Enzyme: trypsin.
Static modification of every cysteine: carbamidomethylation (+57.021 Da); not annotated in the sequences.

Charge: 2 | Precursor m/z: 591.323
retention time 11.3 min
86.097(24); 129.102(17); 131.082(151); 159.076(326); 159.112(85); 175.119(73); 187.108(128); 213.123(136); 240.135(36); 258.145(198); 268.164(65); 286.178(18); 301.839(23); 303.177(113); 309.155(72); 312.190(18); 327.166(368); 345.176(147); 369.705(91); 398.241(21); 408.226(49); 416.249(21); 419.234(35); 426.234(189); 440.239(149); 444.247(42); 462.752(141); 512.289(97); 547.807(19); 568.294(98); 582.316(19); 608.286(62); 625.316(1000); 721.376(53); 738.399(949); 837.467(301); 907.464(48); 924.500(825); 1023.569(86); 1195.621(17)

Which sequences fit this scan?
- SAVSVLGQHQR (very high, 99%)

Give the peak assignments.
86.097 [immonium L/I], 131.082 [a(2)], 159.076 [b(2)], 159.112 [internal VS-CO], 175.119 [y(1)], 187.108 [internal VS], 240.135 [b(3)-H2O], 258.145 [b(3)], 268.164 [internal VSV-H2O], 286.178 [internal VSV], 303.177 [y(2)], 327.166 [b(4)-H2O], 345.176 [b(4)], 369.705 [y(6)²⁺], 398.241 [internal VLGQ], 416.249 [a(5)], 419.234 [y(7)²⁺], 426.234 [b(5)-H2O], 440.239 [y(3)], 444.247 [b(5)], 462.752 [y(8)²⁺], 512.289 [y(9)²⁺], 547.807 [y(10)²⁺], 568.294 [y(4)], 582.316 [precursor-H2O²⁺], 608.286 [y(5)-NH3], 625.316 [y(5)], 721.376 [y(6)-NH3], 738.399 [y(6)], 837.467 [y(7)], 924.500 [y(8)], 1023.569 [y(9)]

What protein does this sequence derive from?
Peptidase A1 domain-containing protein (SMACR_08716, A0A8S8ZJ21), residues 99 to 109.